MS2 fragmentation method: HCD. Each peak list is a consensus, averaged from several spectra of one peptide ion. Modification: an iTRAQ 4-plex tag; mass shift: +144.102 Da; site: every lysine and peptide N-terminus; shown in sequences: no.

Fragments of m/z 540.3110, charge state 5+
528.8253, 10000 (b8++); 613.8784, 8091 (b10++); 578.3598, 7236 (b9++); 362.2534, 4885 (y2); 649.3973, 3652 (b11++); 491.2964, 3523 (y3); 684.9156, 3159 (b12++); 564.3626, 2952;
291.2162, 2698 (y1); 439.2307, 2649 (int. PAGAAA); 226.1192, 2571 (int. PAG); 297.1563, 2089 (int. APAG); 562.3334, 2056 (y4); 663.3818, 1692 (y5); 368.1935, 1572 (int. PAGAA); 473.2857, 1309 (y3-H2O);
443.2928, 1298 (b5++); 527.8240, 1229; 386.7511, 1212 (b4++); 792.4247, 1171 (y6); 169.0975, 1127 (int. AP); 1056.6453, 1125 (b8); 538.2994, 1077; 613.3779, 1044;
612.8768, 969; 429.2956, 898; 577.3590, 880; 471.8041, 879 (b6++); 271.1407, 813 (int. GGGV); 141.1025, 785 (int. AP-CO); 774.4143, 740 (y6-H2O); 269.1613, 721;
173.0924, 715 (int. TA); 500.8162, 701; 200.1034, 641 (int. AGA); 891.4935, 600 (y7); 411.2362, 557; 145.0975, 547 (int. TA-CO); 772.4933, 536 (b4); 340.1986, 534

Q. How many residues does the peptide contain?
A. Number of residues: 25.

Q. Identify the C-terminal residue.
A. Lysine, i.e. K.

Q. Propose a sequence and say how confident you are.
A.
#1 KLQNIGGGVAAAPAGAAAVETAEAK | 0.99

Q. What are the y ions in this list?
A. y1, y2, y3, y4, y5, y6 and y7.

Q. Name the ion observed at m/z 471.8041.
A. The ion observed at m/z 471.8041 is b6++. It represents the first 6 residues (KLQNIG), charge 2+.

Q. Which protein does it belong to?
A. Large ribosomal subunit protein P2 (MAL3P3.19, O00806), residues 63 to 87.

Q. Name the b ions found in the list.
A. b4, b5, b6, b8, b9, b10, b11 and b12.